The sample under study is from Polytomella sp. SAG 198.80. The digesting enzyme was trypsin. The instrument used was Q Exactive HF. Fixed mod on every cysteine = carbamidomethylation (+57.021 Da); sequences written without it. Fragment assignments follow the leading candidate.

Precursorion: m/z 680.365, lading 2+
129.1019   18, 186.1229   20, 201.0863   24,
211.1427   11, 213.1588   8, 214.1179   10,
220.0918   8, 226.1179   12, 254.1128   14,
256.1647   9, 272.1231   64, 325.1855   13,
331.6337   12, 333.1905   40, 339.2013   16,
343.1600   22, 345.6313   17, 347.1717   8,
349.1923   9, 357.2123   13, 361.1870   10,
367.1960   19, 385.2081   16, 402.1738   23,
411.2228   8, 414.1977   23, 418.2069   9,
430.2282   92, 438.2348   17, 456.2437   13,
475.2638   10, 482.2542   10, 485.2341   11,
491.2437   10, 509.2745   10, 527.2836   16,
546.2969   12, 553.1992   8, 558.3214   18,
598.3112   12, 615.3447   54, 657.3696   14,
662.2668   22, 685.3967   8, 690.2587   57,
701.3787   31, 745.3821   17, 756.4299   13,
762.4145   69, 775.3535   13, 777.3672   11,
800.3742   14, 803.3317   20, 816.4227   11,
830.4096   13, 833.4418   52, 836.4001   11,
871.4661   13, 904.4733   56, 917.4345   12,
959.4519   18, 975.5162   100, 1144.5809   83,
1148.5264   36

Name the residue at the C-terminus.
S, that is, serine.

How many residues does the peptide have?
Peptide length = 14 residues.

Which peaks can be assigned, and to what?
{"220.0918": "y(2)", "430.2282": "y(4)", "558.3214": "y(5)", "615.3447": "y(6)", "762.4145": "y(7)", "833.4418": "y(8)", "904.4733": "y(9)", "975.5162": "y(10)", "201.0863": "b(2)", "272.1231": "b(3)", "385.2081": "b(4)", "456.2437": "b(5)", "527.2836": "b(6)", "598.3112": "b(7)", "745.3821": "b(8)", "816.4227": "y(8)-NH3", "254.1128": "b(3)-H2O", "367.1960": "b(4)-H2O", "438.2348": "b(5)-H2O", "509.2745": "b(6)-H2O", "357.2123": "a(4)", "186.1229": "int(GK)", "211.1427": "int(PI)", "214.1179": "int(AAA)", "256.1647": "int(AAI)", "325.1855": "int(PIN)", "333.1905": "int(FGK)", "347.1717": "int(AAFG)", "361.1870": "int(AAAF)"}

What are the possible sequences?
EAAIAAAFGKPINS
P(correct): 0.99

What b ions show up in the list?
b2, b3, b4, b5, b6, b7 and b8.